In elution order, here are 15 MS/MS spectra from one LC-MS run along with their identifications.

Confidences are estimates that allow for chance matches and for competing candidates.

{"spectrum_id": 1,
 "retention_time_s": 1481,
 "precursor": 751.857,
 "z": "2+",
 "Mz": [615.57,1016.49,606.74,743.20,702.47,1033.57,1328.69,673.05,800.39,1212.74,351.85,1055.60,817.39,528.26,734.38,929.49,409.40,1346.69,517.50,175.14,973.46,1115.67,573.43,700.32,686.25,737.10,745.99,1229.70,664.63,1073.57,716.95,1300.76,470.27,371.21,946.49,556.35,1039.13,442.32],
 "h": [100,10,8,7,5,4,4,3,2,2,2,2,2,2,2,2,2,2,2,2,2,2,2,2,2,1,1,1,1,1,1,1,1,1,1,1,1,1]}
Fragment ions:
y1 +R: 175.14
y4 +LRE: 573.43
y5 +E: 702.47
y6 +D: 817.39
y8 +SE: 1033.57
y10++ +PV: 615.57
y11++ +D: 673.05
b4: 371.21
b5 +V: 470.27
b12: 1328.69
y6-NH3: 800.39
y8-NH3: 1016.49
y10-NH3: 1212.74
p-H2O++: 743.20
Leading candidate: ASDPVSEDELRER
ID confidence: 99%
Formula: C60H99N19O26 | Measured neutral mass: 1501.699 Da | Residues whose order the peaks leave open: A1-S2, S6-E7, L10-E12

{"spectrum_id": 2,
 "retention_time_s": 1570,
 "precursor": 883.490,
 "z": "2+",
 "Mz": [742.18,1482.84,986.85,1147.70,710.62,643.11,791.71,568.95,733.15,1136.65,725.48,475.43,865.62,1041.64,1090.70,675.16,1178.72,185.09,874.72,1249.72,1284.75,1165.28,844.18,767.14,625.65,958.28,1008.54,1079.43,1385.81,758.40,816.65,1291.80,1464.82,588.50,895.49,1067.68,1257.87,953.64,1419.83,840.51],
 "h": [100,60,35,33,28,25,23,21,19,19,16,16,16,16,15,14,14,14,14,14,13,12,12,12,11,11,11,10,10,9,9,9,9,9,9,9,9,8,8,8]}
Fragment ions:
y5: 475.43
y6 +I: 588.50
y7 +H: 725.48
y8 +D: 840.51
y9 +L: 953.64
y10 +H: 1090.70
y11 +G: 1147.70
y12 +H: 1284.75
y12++: 643.11
y13 +T: 1385.81
y14 +P: 1482.84
y14++: 742.18
y15++ +V: 791.71
b2 +AI: 185.09
b10: 1041.64
b11 +H: 1178.72
b12 +I: 1291.80
b13++ +G: 675.16
b14 +A: 1419.83
b14++: 710.62
b15++ +I: 767.14
y14-H2O: 1464.82
y14-H2O++: 733.15
p-H2O++: 874.72
Leading candidate: AIVPTHGHLDHIGAISK
ID confidence: 99%
Formula: C79H128N24O22 | Measured neutral mass: 1764.965 Da | Residues whose order the peaks leave open: A1-I2, S16-K17

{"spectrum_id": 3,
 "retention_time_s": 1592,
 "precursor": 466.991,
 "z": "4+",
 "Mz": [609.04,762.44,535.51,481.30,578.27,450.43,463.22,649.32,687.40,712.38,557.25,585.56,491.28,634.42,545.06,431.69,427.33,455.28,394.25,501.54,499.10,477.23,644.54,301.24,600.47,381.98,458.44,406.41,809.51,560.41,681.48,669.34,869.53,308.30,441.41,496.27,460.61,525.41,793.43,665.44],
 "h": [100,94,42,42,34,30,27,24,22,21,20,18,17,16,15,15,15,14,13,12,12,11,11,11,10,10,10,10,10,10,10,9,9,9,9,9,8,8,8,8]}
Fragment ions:
y5: 665.44
y6 +P: 762.44
y6++: 381.98
y7++ +H: 450.43
y9++ +GL: 535.51
y10++ +F: 609.04
y11++ +A: 644.54
b4: 481.30
b5 +P: 578.27
b6 +A: 649.32
b8++ +FG: 427.33
b4-H2O: 463.22
Leading candidate: EHVDPAFGLHPYQARK
ID confidence: 99%
Formula: C85H125N25O23 | Measured neutral mass: 1863.935 Da | Residues whose order the peaks leave open: E1-D4, Y12-K16

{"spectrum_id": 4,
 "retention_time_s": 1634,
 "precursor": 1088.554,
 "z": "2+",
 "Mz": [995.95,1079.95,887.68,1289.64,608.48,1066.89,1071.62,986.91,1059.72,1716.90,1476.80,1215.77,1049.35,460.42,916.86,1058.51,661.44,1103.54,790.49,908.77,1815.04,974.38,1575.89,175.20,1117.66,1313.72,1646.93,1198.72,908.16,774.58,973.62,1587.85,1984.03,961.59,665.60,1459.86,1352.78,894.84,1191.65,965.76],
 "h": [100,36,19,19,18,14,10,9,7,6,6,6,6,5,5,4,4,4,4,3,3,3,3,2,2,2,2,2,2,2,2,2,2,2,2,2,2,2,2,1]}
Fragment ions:
y1 +R: 175.20
y4 +AIT: 460.42
y7 +GKE: 774.58
y8 +L: 887.68
y10 +GD: 1059.72
y11 +R: 1215.77
y11++: 608.48
y17++: 916.86
y19++ +GT: 995.95
b10: 961.59
b11 +R: 1117.66
b13 +GD: 1289.64
b15 +LG: 1459.86
b16 +K: 1587.85
b17 +E: 1716.90
y11-NH3: 1198.72
y12-NH3: 1313.72
y13-NH3: 1476.80
y14-NH3: 1575.89
y15-NH3: 1646.93
y17-NH3: 1815.04
y19-H2O++: 986.91
b20-H2O: 1984.03
p-H2O++: 1079.95
Leading candidate: ADGTPAAVYDRGDLGKEAITR
ID confidence: 99%
Formula: C92H150N28O33 | Measured neutral mass: 2175.093 Da | Residues whose order the peaks leave open: A1-D2, G3-T4, P5-D10, G12-D13, A18-T20

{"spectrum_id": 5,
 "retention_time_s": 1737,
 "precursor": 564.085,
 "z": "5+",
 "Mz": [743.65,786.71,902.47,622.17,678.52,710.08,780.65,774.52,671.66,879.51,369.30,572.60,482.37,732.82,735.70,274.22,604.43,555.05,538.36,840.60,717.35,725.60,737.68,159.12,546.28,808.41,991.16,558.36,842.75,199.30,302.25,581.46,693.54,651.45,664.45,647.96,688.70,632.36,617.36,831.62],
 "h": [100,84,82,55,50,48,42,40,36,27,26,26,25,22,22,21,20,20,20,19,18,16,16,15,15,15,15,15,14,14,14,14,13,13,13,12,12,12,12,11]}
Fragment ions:
y3 +PPR: 369.30
y4 +L: 482.37
y5 +V: 581.46
y6 +P: 678.52
y10++: 572.60
y11++ +V: 622.17
y12++ +V: 671.66
y13++ +Q: 735.70
y15++ +DV: 842.75
y17+++ +EK: 647.96
y19+++ +GE: 710.08
y20+++ +T: 743.65
y21+++ +E: 786.71
b3 +SAD: 274.22
Leading candidate: SADWETGEEKDVQVVGRHDPVLPPR
ID confidence: 99%
Formula: C122H190N36O41 | Measured neutral mass: 2815.389 Da | Residues whose order the peaks leave open: S1-D3, G7-E8, E9-K10, D11-V12, G16-D19, P23-R25

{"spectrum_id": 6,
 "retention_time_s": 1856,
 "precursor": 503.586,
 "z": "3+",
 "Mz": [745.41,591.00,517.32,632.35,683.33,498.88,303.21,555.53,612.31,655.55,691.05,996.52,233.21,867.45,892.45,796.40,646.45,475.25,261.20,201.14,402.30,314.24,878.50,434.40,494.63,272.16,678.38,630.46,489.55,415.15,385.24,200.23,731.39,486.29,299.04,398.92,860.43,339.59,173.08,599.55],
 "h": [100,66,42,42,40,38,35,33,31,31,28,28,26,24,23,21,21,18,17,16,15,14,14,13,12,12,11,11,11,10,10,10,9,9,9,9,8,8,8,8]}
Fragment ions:
y2 +QR: 303.21
y4 +GD: 475.25
y5 +H: 612.31
y6 +A: 683.33
y7 +I: 796.40
y7++: 398.92
y8 +A: 867.45
y8++: 434.40
y9 +E: 996.52
y9++: 498.88
y10++ +I: 555.53
y11++ +A: 591.00
y12++ +E: 655.55
y13++ +A: 691.05
b3 +GAA: 200.23
y12-H2O++: 646.45
Leading candidate: GAAEAIEAIAHGDQR
ID confidence: 99%
Formula: C62H101N21O23 | Measured neutral mass: 1507.736 Da | Residues whose order the peaks leave open: G1-A2, G12-D13, Q14-R15

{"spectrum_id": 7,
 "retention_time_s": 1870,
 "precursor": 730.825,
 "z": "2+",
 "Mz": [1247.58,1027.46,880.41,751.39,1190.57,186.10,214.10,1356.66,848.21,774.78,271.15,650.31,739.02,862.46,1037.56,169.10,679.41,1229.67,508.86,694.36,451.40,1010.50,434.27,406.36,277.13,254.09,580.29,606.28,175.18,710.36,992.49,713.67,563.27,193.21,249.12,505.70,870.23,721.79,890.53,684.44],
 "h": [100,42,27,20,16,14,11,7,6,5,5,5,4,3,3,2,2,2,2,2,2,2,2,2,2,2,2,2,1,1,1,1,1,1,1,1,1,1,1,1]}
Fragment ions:
y1 +R: 175.18
y3 +FE: 451.40
y4 +E: 580.29
y5 +N: 694.36
y6 +G: 751.39
y7 +E: 880.41
y8 +F: 1027.46
y9 +Y: 1190.57
y10 +G: 1247.58
b2 +NV: 214.10
b3 +G: 271.15
b6 +YFE: 710.36
y7-H2O: 862.46
y10-H2O: 1229.67
b9-H2O: 992.49
a2: 186.10
Leading candidate: NVGYFEGNEFER
ID confidence: 99%
Formula: C65H89N17O22 | Measured neutral mass: 1459.635 Da | Residues whose order the peaks leave open: N1-V2, F10-E11

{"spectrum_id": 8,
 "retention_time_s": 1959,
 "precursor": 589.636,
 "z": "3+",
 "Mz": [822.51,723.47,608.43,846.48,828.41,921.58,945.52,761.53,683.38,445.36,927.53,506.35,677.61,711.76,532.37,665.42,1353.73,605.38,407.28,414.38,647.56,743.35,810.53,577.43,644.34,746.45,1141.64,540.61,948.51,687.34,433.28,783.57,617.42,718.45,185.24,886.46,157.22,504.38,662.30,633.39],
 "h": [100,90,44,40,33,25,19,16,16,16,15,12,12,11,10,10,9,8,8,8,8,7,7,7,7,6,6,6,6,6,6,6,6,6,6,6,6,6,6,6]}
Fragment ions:
y5: 445.36
y6 +Y: 608.43
y7 +D: 723.47
y8 +V: 822.51
y9 +V: 921.58
y13: 1353.73
y13++: 677.61
b2 +AL: 185.24
b4 +QT: 414.38
b7 +PDG: 683.38
b8 +Y: 846.48
b9 +V: 945.52
b7-H2O: 665.42
b8-H2O: 828.41
b9-H2O: 927.53
a2: 157.22
Leading candidate: ALQTPDGYVVDYGAVAK
ID confidence: 99%
Formula: C80H123N19O26 | Measured neutral mass: 1765.886 Da | Residues whose order the peaks leave open: A1-L2, Q3-T4, P5-G7, G13-K17

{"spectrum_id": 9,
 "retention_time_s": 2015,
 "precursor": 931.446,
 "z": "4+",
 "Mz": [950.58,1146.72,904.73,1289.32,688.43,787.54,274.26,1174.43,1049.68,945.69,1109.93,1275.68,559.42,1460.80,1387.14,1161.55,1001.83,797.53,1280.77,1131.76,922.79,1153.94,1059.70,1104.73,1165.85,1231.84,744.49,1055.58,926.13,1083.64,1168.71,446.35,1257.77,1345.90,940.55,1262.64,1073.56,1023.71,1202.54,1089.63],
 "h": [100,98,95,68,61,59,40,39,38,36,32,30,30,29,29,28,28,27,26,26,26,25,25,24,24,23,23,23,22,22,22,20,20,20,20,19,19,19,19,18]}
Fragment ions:
y2 +VR: 274.26
y4 +GD: 446.35
y5 +L: 559.42
y6 +E: 688.43
y7 +V: 787.54
y8 +Y: 950.58
y9 +V: 1049.68
y10 +P: 1146.72
y11 +E: 1275.68
y13 +GQ: 1460.80
y17++: 945.69
y19++ +DI: 1059.70
y20++ +T: 1109.93
y21++ +E: 1174.43
y25+++: 940.55
b10: 1161.55
b11 +T: 1262.64
b23++: 1289.32
b25++ +PV: 1387.14
y11-H2O: 1257.77
y21-H2O++: 1165.85
Leading candidate: GM(+15.99)QEVVDEKETIETDIGDKEGQEPVYVELGDVR
ID confidence: 99%
Formula: C157H252N40O62S | Measured neutral mass: 3721.755 Da | Residues whose order the peaks leave open: G1-E8, K9-E10, D15-I16, G17-E20, G21-Q22, G30-D31, V32-R33

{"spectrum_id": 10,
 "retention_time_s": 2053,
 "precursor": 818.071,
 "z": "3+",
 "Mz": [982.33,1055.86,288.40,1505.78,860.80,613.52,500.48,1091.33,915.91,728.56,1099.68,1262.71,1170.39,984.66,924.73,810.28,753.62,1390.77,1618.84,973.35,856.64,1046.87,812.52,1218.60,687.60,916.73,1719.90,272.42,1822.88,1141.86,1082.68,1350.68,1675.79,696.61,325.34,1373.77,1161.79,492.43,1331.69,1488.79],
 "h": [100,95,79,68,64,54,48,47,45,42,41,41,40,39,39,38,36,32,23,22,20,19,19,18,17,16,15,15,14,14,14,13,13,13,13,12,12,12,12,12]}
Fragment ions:
y2 +LR: 288.40
y4 +PD: 500.48
y5 +L: 613.52
y6 +D: 728.56
y7 +K: 856.64
y8 +Q: 984.66
y9 +D: 1099.68
y10 +Y: 1262.71
y11 +Q: 1390.77
y12 +D: 1505.78
y12++: 753.62
y13 +I: 1618.84
y13++: 810.28
y14 +T: 1719.90
y14++: 860.80
y15++ +Q: 924.73
y16++ +D: 982.33
y17++ +F: 1055.86
y18++ +A: 1091.33
y19++ +T: 1141.86
y20++ +G: 1170.39
b3 +IGT: 272.42
y11-NH3: 1373.77
y12-NH3: 1488.79
y16-H2O++: 973.35
y17-H2O++: 1046.87
b4-H2O: 325.34
b16-NH3: 1822.88
p-H2O+++: 812.52
Leading candidate: IGTAFDQTIDQYDQKDLPDLR
ID confidence: 99%
Formula: C107H166N28O38 | Measured neutral mass: 2451.191 Da | Residues whose order the peaks leave open: P18-D19, L20-R21

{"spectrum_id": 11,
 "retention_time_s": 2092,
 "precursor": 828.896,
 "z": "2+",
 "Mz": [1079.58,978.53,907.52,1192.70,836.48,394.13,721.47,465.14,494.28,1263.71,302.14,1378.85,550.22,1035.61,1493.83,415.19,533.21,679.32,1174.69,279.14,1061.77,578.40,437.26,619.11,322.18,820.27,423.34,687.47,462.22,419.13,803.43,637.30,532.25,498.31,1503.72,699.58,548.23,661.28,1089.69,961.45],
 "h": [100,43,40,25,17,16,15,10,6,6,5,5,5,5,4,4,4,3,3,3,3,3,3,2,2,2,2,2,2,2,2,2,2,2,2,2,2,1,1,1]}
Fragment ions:
y2 +FR: 322.18
y3 +T: 423.34
y4 +A: 494.28
y6 +NI: 721.47
y7 +D: 836.48
y8 +A: 907.52
y9 +A: 978.53
y10 +T: 1079.58
y11 +L: 1192.70
y12 +A: 1263.71
y13 +D: 1378.85
y14 +D: 1493.83
b2 +YD: 279.14
b3 +D: 394.13
b4 +A: 465.14
b5 +L: 578.40
b6 +T: 679.32
y11-H2O: 1174.69
b6-H2O: 661.28
b8-H2O: 803.43
a4: 437.26
a5: 550.22
Leading candidate: YDDALTAADNIATFR
ID confidence: 99%
Formula: C72H109N19O26 | Measured neutral mass: 1655.777 Da | Residues whose order the peaks leave open: N10-I11, F14-R15

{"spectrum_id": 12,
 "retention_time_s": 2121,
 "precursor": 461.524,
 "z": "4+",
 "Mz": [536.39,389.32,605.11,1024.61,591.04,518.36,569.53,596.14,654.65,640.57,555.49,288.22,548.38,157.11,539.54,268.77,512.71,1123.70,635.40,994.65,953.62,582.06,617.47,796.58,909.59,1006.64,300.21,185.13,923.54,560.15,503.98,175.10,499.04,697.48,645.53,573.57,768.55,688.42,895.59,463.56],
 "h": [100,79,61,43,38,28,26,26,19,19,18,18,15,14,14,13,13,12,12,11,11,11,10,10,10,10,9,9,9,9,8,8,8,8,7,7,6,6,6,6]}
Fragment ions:
y1 +R: 175.10
y2 +L: 288.22
y3 +T: 389.32
y4 +F: 536.39
y4++: 268.77
y5 +V: 635.40
b2 +AL: 185.13
b3 +D: 300.21
b6 +LRK: 697.48
b8 +PE: 923.54
b9 +T: 1024.61
b9++: 512.71
b11++ +LA: 605.11
b12++ +V: 654.65
y4-H2O: 518.36
y5-H2O: 617.47
y6-H2O: 688.42
b9-H2O: 1006.64
b9-H2O++: 503.98
b11-H2O++: 596.14
b12-H2O++: 645.53
a8: 895.59
y1-H2O or a2: 157.11
b10++ or b5: 569.53
Leading candidate: ALDLRKPETLAVFTLR
ID confidence: 99%
Formula: C84H143N23O23 | Measured neutral mass: 1842.067 Da | Residues whose order the peaks leave open: A1-L2, L4-K6, P7-E8, L10-A11

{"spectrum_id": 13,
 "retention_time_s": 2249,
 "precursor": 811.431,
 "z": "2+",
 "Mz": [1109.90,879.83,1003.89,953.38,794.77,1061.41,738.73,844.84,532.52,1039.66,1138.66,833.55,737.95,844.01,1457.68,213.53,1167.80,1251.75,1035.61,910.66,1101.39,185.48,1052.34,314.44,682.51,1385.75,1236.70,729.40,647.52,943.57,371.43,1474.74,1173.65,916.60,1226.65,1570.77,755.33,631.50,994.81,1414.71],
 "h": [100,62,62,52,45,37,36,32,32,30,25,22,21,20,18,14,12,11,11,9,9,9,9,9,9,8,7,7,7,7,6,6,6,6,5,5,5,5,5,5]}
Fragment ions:
y6: 682.51
y8 +DL: 910.66
y9 +E: 1039.66
y10 +V: 1138.66
y11 +L: 1251.75
y14++ +GAE: 755.33
b4: 371.43
Leading candidate: LGAELVEDLHEALGR
ID confidence: 90%
Formula: C70H116N20O24 | Measured neutral mass: 1620.847 Da | Residues whose order the peaks leave open: G2-E4, D8-L9, H10-R15

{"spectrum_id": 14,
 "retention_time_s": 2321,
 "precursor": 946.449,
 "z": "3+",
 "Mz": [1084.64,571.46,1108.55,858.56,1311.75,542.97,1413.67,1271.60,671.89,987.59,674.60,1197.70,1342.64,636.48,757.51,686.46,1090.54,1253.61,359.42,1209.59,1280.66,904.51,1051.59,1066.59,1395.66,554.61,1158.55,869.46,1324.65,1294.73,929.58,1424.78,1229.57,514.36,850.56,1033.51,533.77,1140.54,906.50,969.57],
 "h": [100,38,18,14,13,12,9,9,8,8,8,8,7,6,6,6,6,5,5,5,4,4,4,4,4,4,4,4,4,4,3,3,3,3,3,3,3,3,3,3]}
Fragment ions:
y3 +AIR: 359.42
y5 +PD: 571.46
y6 +D: 686.46
y7 +A: 757.51
y8 +T: 858.56
y9 +E: 987.59
y10 +P: 1084.64
y10++: 542.97
y11 +L: 1197.70
y12 +N: 1311.75
y13 +L: 1424.78
b9: 904.51
b10 +F: 1051.59
b11 +G: 1108.55
b12 +Y: 1271.60
b13 +A: 1342.64
b13++: 671.89
b14 +A: 1413.67
y9-H2O: 969.57
y10-H2O: 1066.59
y12-NH3: 1294.73
b10-H2O: 1033.51
b11-H2O: 1090.54
b12-H2O: 1253.61
b13-H2O: 1324.65
b14-H2O: 1395.66
Leading candidate: IATGMADDEFGYAALNLPETADPDAIR
ID confidence: 99%
Formula: C123H189N31O44S | Measured neutral mass: 2836.325 Da | Residues whose order the peaks leave open: I1-E9, P23-D24, A25-R27

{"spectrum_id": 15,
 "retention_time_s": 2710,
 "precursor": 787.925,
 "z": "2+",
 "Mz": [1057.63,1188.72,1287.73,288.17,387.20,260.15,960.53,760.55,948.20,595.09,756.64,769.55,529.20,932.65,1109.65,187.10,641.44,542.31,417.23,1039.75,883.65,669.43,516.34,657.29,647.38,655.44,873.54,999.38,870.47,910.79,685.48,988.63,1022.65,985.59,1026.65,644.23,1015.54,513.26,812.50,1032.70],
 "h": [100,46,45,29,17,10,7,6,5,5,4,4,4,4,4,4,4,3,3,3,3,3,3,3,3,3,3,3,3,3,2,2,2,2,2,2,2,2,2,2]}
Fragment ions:
y3 +LER: 417.23
y4 +V: 516.34
y5 +M: 647.38
y6 +L: 760.55
y7 +L: 873.54
y8 +S: 960.53
y9 +P: 1057.63
y10 +M: 1188.72
y10++: 595.09
y11 +V: 1287.73
b2 +TW: 288.17
b3 +V: 387.20
y9-H2O: 1039.75
a2: 260.15
Leading candidate: TWVMPSLLMVLER
ID confidence: 99%
Formula: C72H119N17O18S2 | Measured neutral mass: 1573.835 Da | Residues whose order the peaks leave open: T1-W2, L11-R13

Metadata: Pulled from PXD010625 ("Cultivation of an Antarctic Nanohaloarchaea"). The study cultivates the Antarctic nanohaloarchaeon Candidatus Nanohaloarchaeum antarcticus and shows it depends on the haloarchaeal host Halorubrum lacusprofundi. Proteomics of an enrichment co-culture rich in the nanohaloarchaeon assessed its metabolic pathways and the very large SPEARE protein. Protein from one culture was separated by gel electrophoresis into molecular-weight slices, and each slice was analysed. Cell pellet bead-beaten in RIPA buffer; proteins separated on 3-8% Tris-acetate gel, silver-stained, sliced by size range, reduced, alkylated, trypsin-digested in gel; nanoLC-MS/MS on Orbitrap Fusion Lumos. The sample: run type: fraction series; organism: Candidatus Nanohaloarchaeum antarcticus with Halorubrum lacusprofundi (enrichment co-culture); material: cells (whole cell protein extract); extract: SDS-PAGE gel slice, in-gel trypsin digest; fraction: gel slice 52-95 kDa. Protein digestion was performed with trypsin. The mass spectrometer was Orbitrap Fusion Lumos. MS2 resolution: low (0.5 m/z tolerance).